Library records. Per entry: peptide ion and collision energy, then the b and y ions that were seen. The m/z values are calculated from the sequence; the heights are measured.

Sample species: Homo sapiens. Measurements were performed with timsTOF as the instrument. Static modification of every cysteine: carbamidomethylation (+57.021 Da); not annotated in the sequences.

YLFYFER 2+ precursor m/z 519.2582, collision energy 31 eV
-----
277.155	18 [b2]
304.162	27 [y2]
424.223	17 [b3]
451.230	7 [y3]
614.293	28 [y4]
761.362	100 [y5]
874.446	7 [y6]
-----

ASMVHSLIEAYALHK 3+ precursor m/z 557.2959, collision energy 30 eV
-----
284.172	27 [y2]
316.182	100 [y5++]
468.293	17 [y4]
472.764	60 [y8++]
526.244	55 [b5]
572.822	48 [y10++]
613.276	68 [b6]
631.356	29 [y5]
637.316	31 [b12++]
641.351	43 [y11++]
690.885	43 [y12++]
702.393	76 [y6]
726.360	71 [b7]
756.406	37 [y13++]
831.436	47 [y7]
839.444	44 [b8]
944.520	49 [y8]
968.487	50 [b9]
1039.524	20 [b10]
1057.604	39 [y9]
1144.636	17 [y10]
-----

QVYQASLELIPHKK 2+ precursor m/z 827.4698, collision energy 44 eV
-----
275.208	30 [y2]
391.198	48 [b3]
412.267	17 [y3]
509.319	100 [y4]
590.293	36 [b5]
622.404	15 [y5]
677.325	36 [b6]
735.488	19 [y6]
864.530	15 [y7]
919.452	10 [b8]
1032.536	24 [b9]
1064.646	4 [y9]
1135.683	28 [y10]
1145.620	22 [b10]
1263.742	33 [y11]
1426.805	41 [y12]
-----

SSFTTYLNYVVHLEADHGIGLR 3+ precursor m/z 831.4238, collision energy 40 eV
-----
345.224	45 [y3]
515.330	37 [y5]
540.793	57 [y10++]
609.323	53 [y11++]
652.389	42 [y6]
658.857	31 [y12++]
767.416	75 [y7]
789.923	47 [y14++]
800.383	45 [b7]
846.944	77 [y15++]
903.487	47 [y16++]
967.496	36 [y9]
985.018	31 [y17++]
989.471	48 [b17++]
1035.542	50 [y18++]
1080.580	28 [y10]
1086.066	100 [y19++]
1217.639	18 [y11]
-----

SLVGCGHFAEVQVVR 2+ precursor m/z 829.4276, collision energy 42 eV
-----
274.187	44 [y2]
357.213	68 [b4]
501.314	100 [y4]
600.383	59 [y5]
729.425	49 [y6]
800.462	46 [y7]
858.393	78 [b8]
947.531	47 [y8]
1084.590	91 [y9]
1141.611	48 [y10]
1301.642	9 [y11]
1483.736	54 [b14]
-----

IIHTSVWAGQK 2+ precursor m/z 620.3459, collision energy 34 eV
-----
275.171	62 [y2]
332.193	61 [y3]
364.234	84 [b3]
403.230	59 [y4]
465.282	38 [b4]
552.314	33 [b5]
589.309	58 [y5]
651.382	5 [b6]
688.378	49 [y6]
775.410	73 [y7]
837.462	11 [b7]
876.457	100 [y8]
908.499	38 [b8]
965.520	27 [b9]
1013.516	85 [y9]
1093.579	33 [b10]
1126.600	26 [y10]
-----

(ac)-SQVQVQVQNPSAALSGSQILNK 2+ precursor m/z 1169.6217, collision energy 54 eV
-----
374.240	100 [y3]
485.235	65 [b4]
584.304	54 [b5]
712.362	50 [b6]
811.431	9 [b7]
1308.654	46 [b12]
1399.754	39 [y14]
-----

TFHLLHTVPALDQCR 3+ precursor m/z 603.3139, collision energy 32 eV
-----
375.208	67 [b6++]
386.182	27 [b3]
425.732	23 [b7++]
430.208	43 [y7++]
463.208	28 [y3]
475.266	34 [b8++]
499.266	33 [b4]
578.235	26 [y4]
612.350	16 [b5]
691.319	29 [y5]
711.880	35 [y12++]
762.356	56 [y6]
780.409	60 [y13++]
817.411	19 [b14++]
850.457	36 [b7]
859.409	100 [y7]
949.525	24 [b8]
958.477	14 [y8]
1059.525	26 [y9]
-----